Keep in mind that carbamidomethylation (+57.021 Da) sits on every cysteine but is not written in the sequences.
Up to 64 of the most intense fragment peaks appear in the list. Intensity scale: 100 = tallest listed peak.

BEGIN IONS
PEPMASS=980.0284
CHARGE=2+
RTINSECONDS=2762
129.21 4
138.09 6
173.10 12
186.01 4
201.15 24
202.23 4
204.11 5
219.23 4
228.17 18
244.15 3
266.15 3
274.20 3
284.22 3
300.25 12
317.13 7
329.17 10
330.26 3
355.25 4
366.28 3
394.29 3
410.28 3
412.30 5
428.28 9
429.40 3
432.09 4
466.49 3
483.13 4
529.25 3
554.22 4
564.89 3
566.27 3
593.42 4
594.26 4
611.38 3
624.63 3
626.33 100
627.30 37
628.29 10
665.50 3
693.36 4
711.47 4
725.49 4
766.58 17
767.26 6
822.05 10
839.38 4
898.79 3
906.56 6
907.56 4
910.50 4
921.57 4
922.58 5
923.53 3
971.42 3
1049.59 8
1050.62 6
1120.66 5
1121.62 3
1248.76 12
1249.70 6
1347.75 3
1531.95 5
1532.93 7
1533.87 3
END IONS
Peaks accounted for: {"766.58": "y8 or b16++", "628.29": "b7", "428.28": "y4", "1531.95": "b16", "412.30": "b5-H2O", "922.58": "y9", "129.21": "y1-H2O", "725.49": "b8", "1347.75": "b14", "244.15": "y2", "429.40": "y4 isotope", "923.53": "y9 isotope", "410.28": "y4-H2O"}
Rank 1: GGPAM[+15.9949]TPPSPKRGPAIPSPK (0.98)
Mods: oxidation on M5
Chemical formula: C86H143N25O25S
Mass error: +0.8 ppm
Intensity explained: 15%
Precursor neutral mass: 1958.042 Da
Order not shown by the fragments: G1-P7, S9-K11, R12-P14, A15-I16, P17-S18, P19-K20

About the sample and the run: Biological source: Homo sapiens. Conditions of this sample: material: cerebrospinal fluid; time: first demyelinating attack. Proteins were cut into peptides with trypsin. Mass spectrometer used: Orbitrap Fusion. Low-resolution MS/MS; allow 0.5 m/z on fragment masses.